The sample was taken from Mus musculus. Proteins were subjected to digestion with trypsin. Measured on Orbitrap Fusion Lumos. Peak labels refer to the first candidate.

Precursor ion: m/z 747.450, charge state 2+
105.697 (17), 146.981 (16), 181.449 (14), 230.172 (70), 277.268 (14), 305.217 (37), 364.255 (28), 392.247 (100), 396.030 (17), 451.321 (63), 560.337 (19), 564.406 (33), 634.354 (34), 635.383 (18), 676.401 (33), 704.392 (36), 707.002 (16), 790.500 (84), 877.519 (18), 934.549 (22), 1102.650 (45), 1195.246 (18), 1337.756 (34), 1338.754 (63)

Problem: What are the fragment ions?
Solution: tag ion 305.22; a1+ 364.26; b1+ 392.25; y1+ 451.32; b3+ 560.34; y2+ 564.41; a5+ 676.40; b5+ 704.39; y4+ 790.50; y6+ 934.55; y8+ 1102.65

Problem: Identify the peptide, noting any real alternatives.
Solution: (tmtpro)-SPAGSPELK(tmtpro)
Confidence: very strong
Lower-ranked matches: none close